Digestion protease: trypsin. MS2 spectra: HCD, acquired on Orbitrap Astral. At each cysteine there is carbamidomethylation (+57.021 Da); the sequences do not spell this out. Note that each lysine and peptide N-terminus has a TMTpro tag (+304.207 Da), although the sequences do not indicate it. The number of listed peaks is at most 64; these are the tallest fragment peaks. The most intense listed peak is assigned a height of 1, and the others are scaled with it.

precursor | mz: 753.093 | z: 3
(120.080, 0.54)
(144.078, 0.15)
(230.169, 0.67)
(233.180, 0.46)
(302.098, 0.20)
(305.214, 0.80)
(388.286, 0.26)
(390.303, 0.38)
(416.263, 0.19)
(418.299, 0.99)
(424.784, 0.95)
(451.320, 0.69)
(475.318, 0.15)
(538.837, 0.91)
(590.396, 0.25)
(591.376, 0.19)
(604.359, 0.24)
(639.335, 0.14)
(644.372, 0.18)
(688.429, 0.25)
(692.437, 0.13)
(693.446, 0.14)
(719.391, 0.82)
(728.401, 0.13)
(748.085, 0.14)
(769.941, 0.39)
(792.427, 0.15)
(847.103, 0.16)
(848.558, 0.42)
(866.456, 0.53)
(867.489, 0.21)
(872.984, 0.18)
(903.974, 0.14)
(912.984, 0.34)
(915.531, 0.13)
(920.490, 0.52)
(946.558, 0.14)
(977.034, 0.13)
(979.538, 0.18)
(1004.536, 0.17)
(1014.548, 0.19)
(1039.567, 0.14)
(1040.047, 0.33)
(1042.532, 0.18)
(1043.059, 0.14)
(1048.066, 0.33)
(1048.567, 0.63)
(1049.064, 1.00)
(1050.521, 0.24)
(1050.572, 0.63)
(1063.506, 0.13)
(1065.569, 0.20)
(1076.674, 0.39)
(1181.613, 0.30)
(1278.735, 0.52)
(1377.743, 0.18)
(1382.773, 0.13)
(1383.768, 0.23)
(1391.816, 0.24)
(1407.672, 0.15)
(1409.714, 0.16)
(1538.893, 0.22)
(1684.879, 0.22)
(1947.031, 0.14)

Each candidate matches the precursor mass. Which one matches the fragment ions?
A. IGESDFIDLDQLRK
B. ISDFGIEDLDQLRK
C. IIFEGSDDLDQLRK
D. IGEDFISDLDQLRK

D fits best.

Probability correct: 0.99
Labelled peaks:
immonium F: 120.080
internal-GED: 302.098
whole tag: 305.214
a1: 390.303
b1: 418.299
y4++: 424.784
y1: 451.320
b2: 475.318
y6++: 538.837
y2-NH3: 590.396
b3: 604.359
b4: 719.391
y10++: 769.941
y4: 848.558
b5: 866.456
b13++: 903.974
y13++: 920.490
y5-NH3: 946.558
b6: 979.538
b7-H2O: 1048.567
y6: 1076.674
b8: 1181.613
y8: 1278.735
y9: 1391.816
b10: 1409.714
y10: 1538.893